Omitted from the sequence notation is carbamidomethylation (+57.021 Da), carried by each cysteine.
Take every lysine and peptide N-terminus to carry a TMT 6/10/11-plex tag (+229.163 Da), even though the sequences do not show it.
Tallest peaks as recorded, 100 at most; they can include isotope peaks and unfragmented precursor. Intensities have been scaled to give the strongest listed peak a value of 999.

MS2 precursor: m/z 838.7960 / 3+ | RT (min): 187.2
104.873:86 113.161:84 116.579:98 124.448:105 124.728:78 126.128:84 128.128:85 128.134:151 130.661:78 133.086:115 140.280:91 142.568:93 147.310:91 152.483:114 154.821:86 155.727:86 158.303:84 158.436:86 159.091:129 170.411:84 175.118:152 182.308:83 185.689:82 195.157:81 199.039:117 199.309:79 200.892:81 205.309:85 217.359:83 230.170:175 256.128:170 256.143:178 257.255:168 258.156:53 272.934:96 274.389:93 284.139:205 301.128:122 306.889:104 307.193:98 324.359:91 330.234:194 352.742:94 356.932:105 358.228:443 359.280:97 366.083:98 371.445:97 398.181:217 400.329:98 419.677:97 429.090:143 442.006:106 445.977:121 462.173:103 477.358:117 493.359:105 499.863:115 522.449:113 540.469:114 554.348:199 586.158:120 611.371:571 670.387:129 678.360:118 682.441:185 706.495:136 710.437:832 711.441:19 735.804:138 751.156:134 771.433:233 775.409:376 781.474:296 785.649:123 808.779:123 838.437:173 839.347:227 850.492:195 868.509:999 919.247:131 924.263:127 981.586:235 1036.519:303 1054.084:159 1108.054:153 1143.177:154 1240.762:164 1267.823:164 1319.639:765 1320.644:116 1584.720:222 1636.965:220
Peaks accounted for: 175.118 [y1], 678.360 [y6], 775.409 [y7], 1036.519 [y9], 358.228 [b1], 554.348 [b3], 611.371 [b4], 710.437 [b5], 781.474 [b6], 868.509 [b7], 981.586 [b8], 258.156 [y2-H2O], 850.492 [b7-H2O], 330.234 [a1], 682.441 [a5], 256.128 [internal-PSA], 256.143 [internal-PW-CO], 284.139 [internal-PW], 301.128 [internal-WN], 398.181 [internal-PWN], 159.091 [W immonium], 230.170 [cleaved tag], 126.128 [reporter ion], 128.128 [reporter ion], 128.134 [reporter ion], 711.441 [b5 isotope]
Ranking:
* QPVGVASIITPWNFPSAMITR (prob. 99%)
Precursor mass error: -0.2 ppm
Share of listed intensity explained: 44%
Organism: Cyprinodon variegatus
Neutral mass: 2513.366 Da

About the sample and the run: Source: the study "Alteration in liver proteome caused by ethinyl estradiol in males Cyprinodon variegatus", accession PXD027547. Sample organism: Cyprinodon variegatus. Conditions of this sample: run type: fraction series; material: liver; sex: male; TMT mix: 5 ethinyl estradiol 100 ng/L pools and 5 solvent control (DMSO) pools; time: 7 days exposure. Proteins were proteolysed with trypsin. Instrument = LTQ Orbitrap Elite.